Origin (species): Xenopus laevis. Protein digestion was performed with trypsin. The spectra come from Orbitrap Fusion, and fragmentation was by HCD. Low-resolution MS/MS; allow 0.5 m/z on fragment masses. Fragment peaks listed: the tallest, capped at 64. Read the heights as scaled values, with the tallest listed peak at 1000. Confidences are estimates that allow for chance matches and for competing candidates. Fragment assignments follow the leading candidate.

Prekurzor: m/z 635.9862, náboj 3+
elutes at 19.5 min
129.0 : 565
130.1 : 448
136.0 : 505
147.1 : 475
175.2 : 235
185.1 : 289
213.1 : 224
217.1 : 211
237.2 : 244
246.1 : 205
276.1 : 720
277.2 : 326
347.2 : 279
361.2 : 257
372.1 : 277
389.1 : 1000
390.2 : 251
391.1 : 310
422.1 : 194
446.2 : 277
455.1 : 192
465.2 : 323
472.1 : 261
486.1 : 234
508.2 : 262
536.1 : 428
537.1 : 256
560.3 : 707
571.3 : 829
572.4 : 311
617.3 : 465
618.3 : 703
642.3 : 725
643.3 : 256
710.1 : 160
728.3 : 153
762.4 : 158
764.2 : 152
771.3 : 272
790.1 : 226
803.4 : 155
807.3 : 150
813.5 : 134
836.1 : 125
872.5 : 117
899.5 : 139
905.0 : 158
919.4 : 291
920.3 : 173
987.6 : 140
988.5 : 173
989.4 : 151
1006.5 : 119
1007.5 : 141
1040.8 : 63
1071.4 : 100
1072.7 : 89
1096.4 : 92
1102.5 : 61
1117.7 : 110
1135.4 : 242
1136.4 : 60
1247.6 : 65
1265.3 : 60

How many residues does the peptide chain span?
17 residues in total.

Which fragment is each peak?
147.1 (y1 +K) | 276.1 (y2 +E) | 347.2 (y3 +A) | 446.2 (y4 +V) | 642.3 (y6 +PV) | 790.1 (y14++) | 213.1 (b2 +VI) | 465.2 (b4 +DH) | 919.4 (b8) | 1006.5 (b9 +S) | 1135.4 (b10 +E) | 129.0 (y1-H2O) | 185.1 (a2) | 762.4 (a7) | 771.3 (y7 or b14-H2O++) | 920.3 (b8 13C) | 1136.4 (b10 13C)

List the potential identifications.
  VIDHPVEESEEPVVAEK (99%)

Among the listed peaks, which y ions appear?
y1, y2, y3, y4, y6 and y14.